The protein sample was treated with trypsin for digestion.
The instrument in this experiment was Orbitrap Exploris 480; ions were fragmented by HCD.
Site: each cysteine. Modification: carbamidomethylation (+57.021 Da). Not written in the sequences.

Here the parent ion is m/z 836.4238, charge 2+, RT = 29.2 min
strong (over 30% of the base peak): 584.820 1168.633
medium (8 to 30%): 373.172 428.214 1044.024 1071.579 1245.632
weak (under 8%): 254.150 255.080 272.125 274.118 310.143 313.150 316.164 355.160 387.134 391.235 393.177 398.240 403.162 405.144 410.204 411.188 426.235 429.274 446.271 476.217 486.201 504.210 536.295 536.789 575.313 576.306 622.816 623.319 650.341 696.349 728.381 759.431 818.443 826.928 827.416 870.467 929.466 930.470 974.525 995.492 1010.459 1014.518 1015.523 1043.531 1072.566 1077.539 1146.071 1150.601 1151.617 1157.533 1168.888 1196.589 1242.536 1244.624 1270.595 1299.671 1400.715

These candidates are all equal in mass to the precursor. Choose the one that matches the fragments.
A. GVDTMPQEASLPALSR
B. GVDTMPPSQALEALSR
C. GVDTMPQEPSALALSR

(B)
b and y ions with a match: 11 for A, 14 for B and 11 for C.

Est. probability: 99%
What each peak is: y4 at 446.271, y5 at 575.313, y7 at 759.431, y9 at 974.525, y10 at 1071.579, y10^2+ at 536.295, y11 at 1168.633, y11^2+ at 584.820, y12 at 1299.671, y12^2+ at 650.341, y13 at 1400.715, b3 at 272.125, b4 at 373.172, b5 at 504.210, y8-NH3 at 870.467, y11-NH3 at 1151.617, y11-NH3^2+ at 576.306, b4-H2O at 355.160, b5-H2O at 486.201, a5 at 476.217, parent-H2O^2+ at 827.416, int. PSQ at 313.150, int. PPSQ at 410.204